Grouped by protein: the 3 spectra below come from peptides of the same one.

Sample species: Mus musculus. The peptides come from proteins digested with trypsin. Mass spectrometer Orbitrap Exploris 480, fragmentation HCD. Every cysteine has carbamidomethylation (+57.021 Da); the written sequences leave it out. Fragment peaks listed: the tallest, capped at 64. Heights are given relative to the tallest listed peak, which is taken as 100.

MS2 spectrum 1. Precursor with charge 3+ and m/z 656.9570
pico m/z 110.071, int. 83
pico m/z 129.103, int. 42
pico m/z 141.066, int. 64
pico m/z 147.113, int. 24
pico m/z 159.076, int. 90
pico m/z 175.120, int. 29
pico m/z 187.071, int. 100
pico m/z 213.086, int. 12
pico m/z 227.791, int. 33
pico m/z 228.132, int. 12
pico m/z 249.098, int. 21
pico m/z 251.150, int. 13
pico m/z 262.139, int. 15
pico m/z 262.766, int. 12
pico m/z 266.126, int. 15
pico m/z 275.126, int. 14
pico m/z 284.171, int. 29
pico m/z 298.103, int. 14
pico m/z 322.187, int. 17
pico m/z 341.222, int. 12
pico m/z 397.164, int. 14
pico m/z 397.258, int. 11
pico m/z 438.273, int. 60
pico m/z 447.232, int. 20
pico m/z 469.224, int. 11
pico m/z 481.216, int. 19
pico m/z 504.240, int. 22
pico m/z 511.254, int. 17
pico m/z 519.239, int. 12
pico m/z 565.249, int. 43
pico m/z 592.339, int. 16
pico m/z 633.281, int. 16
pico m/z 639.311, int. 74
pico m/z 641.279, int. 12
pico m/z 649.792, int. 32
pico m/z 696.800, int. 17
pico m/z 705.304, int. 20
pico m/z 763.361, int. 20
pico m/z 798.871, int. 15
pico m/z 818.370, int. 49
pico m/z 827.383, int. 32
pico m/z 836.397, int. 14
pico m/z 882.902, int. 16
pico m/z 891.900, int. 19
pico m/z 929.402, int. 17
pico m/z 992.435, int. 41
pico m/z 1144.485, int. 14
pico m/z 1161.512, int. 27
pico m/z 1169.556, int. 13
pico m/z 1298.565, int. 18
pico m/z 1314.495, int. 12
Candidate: GEEGAVQHSQQGQENQDK
Confidence: 0.99
Peak labels: 187.071 [b2]; 159.076 [a2]; 110.071 [imm H]; 818.370 [y7]; 129.103 [y1-18]; 649.792 [y11(2+)]; 827.383 [y15(2+)]; 1161.512 [y10]; 147.113 [y1]; 504.240 [y4]; 705.304 [y12-17(2+)]; 763.361 [y13(2+)]; 891.900 [y16(2+)]; 481.216 [internal-QHSQ]; 1298.565 [y11]; 929.402 [y8-17]; 882.902 [y16-18(2+)]; 633.281 [y5]; 798.871 [y14(2+)]; 266.126 [internal-QH]; 262.139 [y2]; 1144.485 [y10-17]; 298.103 [b3-18]; 228.132 [internal-VQ]; 641.279 [y11-17(2+)]

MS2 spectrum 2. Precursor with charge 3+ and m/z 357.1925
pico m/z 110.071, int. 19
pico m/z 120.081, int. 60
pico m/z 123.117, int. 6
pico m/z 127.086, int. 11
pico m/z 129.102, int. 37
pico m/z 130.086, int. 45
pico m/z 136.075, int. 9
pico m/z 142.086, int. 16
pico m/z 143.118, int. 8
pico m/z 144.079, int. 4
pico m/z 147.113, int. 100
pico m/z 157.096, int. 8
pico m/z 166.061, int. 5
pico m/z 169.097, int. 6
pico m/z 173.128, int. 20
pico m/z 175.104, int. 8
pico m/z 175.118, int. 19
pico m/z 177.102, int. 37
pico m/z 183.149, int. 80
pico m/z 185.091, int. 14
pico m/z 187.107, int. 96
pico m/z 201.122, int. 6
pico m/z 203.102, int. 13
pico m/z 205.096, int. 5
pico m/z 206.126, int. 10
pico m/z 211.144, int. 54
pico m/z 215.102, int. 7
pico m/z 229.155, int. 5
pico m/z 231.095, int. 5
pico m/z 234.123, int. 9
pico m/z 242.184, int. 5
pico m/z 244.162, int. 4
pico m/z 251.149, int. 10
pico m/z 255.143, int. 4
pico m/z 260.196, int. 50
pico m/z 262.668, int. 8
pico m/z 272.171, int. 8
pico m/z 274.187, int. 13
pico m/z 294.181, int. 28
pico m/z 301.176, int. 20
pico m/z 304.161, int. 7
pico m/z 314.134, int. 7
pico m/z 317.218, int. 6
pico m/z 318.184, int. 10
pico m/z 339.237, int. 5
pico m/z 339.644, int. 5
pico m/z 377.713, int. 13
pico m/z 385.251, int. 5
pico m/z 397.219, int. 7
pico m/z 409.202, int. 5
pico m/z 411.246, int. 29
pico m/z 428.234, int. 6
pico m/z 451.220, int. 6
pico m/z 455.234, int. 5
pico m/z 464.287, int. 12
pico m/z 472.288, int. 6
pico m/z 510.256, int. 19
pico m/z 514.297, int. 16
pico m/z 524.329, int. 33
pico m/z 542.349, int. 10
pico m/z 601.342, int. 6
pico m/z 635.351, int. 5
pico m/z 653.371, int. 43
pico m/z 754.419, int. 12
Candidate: DVTTELHVR
Confidence: 0.99
Peak labels: 187.107 [a2]; 653.371 [y5]; 524.329 [y4]; 411.246 [y3]; 175.118 [y1]; 110.071 [imm H]; 377.713 [y6(2+)]; 274.187 [y2]; 754.419 [y6]; 318.184 [y5-18(2+)]; 206.126 [y3(2+)]; 262.668 [y4(2+)]; 215.102 [b2]; 428.234 [y7(2+)]

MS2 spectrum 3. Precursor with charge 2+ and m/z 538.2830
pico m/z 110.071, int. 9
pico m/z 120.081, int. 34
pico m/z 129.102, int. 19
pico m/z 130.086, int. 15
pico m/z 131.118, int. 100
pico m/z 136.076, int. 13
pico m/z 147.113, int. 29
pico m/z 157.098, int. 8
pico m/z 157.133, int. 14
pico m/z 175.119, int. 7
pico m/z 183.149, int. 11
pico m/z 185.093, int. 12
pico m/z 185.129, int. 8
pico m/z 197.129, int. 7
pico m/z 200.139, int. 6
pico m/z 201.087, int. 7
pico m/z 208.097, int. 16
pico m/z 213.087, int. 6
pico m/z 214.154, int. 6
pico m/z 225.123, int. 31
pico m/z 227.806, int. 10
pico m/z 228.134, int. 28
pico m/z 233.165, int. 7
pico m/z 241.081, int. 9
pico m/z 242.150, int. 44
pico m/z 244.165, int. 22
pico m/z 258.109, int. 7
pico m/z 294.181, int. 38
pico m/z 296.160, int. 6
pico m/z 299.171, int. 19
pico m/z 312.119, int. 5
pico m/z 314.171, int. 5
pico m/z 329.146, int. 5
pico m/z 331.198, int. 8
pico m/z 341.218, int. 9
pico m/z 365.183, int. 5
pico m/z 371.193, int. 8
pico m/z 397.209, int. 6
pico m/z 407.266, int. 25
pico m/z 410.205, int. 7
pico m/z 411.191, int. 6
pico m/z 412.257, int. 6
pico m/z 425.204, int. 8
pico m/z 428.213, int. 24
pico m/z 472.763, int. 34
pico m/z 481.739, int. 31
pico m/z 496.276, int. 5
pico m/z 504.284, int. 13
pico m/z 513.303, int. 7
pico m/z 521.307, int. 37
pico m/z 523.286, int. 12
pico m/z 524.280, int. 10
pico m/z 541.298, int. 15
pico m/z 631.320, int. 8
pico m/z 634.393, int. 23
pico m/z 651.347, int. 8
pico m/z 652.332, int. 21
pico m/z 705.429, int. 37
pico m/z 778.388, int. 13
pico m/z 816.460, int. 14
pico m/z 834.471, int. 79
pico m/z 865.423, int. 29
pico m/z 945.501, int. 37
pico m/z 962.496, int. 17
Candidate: LPSFNWSPK
Confidence: 0.99
Peak labels: 120.081 [imm F]; 481.739 [y8(2+)]; 865.423 [y7]; 147.113 [y1]; 244.165 [y2]; 129.102 [y1-18]; 130.086 [y1-17]; 778.388 [y6]; 183.149 [a2]; 331.198 [y3]; 631.320 [y5]; 314.171 [y3-17]
Probably co-isolated: LQEALNLFK (2+), giving 242.150 [b2]; 294.181 [y2]; 371.193 [b3]; 407.266 [y3]; 521.307 [y4]; 634.393 [y5]; 705.429 [y6]; 834.471 [y7]

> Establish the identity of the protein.
AHNAK nucleoprotein 2 (Ahnak2, A0A7N9VR94).